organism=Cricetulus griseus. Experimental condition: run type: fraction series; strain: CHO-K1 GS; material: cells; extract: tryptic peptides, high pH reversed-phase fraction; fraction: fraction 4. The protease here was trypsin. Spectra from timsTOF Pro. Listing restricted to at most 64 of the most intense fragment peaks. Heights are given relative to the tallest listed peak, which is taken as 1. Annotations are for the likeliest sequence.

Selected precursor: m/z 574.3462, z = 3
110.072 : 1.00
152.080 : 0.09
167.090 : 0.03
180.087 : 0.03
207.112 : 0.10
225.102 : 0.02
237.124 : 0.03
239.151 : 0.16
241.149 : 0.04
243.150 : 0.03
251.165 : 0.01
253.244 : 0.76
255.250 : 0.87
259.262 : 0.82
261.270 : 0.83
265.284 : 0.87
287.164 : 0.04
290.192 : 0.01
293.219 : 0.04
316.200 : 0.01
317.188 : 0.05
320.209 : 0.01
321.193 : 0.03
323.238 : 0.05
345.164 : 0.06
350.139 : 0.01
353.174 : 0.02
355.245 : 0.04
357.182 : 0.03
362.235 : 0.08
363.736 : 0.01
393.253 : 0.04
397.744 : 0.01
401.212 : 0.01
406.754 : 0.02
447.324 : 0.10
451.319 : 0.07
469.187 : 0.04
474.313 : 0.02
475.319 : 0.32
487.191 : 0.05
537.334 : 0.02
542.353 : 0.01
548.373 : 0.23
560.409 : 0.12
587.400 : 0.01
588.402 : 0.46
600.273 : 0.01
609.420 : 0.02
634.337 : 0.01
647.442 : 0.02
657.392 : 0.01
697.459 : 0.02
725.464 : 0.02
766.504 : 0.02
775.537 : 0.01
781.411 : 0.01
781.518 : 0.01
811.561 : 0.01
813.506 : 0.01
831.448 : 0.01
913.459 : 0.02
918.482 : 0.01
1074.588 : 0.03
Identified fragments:
451.319 → y1+ +K[TMTpro]
548.373 → y2+ +P
647.442 → y3+ +V
362.235 → b1+ +[TMTpro]-G
475.319 → b2+ +L
588.402 → b3+ +L
725.464 → b4+ +H
406.754 → b5++ +S
1074.588 → b7+ +FD
397.744 → b5-H2O++
447.324 → a2+
560.409 → a3+
487.191 → HSFD internal
110.072 → immonium H
Top hit: [TMTpro]-GLLHSFDVPK[TMTpro]
Confidence in the match: confident
PTMs: a TMTpro tag on the N-terminus and a TMTpro tag on K10
Chemical formula: C68[13C]14H131N15[15N]4O20
Mass error: -0.1 ppm
Cleavages seen: 8 of 9
Precursor neutral mass: 1720.017 Da